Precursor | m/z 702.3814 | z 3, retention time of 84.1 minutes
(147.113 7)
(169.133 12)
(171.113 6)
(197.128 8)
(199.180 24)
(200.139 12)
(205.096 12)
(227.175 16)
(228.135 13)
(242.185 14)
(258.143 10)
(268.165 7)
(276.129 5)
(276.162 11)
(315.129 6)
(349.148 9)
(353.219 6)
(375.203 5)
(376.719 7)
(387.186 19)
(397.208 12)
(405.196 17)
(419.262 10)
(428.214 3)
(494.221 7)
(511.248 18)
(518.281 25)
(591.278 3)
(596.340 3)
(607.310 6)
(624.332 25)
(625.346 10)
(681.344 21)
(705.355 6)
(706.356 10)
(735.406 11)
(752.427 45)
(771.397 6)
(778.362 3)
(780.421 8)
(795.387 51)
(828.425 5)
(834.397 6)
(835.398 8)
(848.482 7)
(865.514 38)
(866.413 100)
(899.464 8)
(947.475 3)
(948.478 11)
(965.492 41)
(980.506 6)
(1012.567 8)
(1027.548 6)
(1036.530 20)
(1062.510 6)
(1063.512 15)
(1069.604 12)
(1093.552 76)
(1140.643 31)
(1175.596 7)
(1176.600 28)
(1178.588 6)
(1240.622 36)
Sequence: IKPVAENIFGAVANYLEEK, confident
Modified residues: none; Molecular formula: C97H153N23O29; Monoisotopic mass: 2104.1205 Da; Error: +0.9 ppm; Explained intensity: 65%; Backbone bonds with an ion: 11 of 18; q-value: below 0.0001; Stretches of unproven order: I1-K2, P3-N7, V12-A13
Identified fragments:
y1: 147.113
int. PV-CO: 169.133
int. VA: 171.113
int. PV: 197.128
int. NI-CO: 200.139
int. FG: 205.096
int. NI: 228.135
b2: 242.185
y2-H2O: 258.143
int. PVA: 268.165
int. AEN: 315.129
int. ANY: 349.148
int. NIF: 375.203
b7++: 376.719
y3-H2O: 387.186
int. PVAE: 397.208
y3: 405.196
int. AENI: 428.214
int. PVAEN: 511.248
y4: 518.281
int. PVAENI: 624.332
y5: 681.344
b7-NH3: 735.406
b7: 752.427
y6-NH3: 778.362
y6: 795.387
b8-NH3: 848.482
b8: 865.514
y8-H2O: 947.475
y8: 965.492
y9: 1036.530
b10: 1069.604
y10: 1093.552
b11: 1140.643
y11: 1240.622

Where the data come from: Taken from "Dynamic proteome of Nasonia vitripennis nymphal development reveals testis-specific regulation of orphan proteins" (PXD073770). Organism of origin: Nasonia vitripennis. For digestion, trypsin was used. Run on Q Exactive HF.